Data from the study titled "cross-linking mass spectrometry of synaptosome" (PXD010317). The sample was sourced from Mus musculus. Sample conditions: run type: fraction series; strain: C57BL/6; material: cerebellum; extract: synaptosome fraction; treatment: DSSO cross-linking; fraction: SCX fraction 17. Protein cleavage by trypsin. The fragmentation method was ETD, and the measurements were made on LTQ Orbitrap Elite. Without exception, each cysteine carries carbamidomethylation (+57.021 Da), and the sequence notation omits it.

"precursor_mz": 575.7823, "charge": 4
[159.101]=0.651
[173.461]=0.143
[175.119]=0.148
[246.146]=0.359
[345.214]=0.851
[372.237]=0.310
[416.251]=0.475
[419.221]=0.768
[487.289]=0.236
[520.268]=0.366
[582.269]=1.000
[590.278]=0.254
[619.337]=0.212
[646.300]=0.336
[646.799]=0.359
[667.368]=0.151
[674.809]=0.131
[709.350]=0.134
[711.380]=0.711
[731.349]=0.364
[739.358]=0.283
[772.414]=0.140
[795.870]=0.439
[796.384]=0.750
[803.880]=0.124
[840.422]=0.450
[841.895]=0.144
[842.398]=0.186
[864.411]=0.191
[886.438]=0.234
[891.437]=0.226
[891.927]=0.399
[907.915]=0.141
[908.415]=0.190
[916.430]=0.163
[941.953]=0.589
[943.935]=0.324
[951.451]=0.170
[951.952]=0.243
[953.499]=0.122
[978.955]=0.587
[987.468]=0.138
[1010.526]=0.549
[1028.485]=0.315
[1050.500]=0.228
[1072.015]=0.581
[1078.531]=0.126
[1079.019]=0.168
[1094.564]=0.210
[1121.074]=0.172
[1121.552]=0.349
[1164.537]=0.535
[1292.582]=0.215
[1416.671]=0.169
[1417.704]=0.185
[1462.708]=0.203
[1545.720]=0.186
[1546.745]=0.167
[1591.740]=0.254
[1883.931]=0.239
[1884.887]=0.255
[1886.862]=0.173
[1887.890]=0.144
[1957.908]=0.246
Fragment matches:
y(1) +R 175.119
y(6) 772.414
z(1) +R 159.101
z(3) +M[Oxidation]L 419.221
z(4) +T 520.268
z(5) +V 619.337
z(9)(2+) 582.269
z(10)(2+) +Q 646.300
z(11)(2+) +G 674.809
z(12)(2+) +L 731.349
z(13)(2+) +E 795.870
z(14)(2+) +H 864.411
z(15)(2+) +S 907.915
z(17)(2+) +AA 978.955
z(18)(2+) +V 1028.485
c(2) +EV 246.146
c(3) +V 345.214
c(4) +A 416.251
c(5) +A 487.289
c(7) +SH 711.380
c(8) +E 840.422
c(9) +L 953.499
c(10) +G 1010.526
c(13) +QDY 1416.671
c(14) +E 1545.720
c(15)(2+) +H 841.895
c(16)(2+) +V 891.437
c(17)(2+) +T 941.953
c(19)(2+) +M[Oxidation]L 1072.015
z(9)+1 1164.537
z(12)+1 1462.708
z(13)+1 1591.740
z(17)+1 1957.908
z(10)(2+) M+1 646.799
c(15)(2+) M+1 842.398
z(15)(2+) M+1 908.415
Proposed peptide: EVVAASHELGQDYEHVTM[Oxidation]LR - 99%
Modified residues: oxidation on M18 | Chemical formula: C98H154N28O34S | Theoretical neutral mass: 2299.0903 Da | Error: +4.3 ppm | Explained intensity: 68% | Source protein: Spectrin beta chain (Sptbn2, Q68FG2) | Position in protein: 1714-1733 | Precursor neutral mass: 2299.100 Da | Residues the ladder does not order: E1-V2, D12-Y13, M18-L19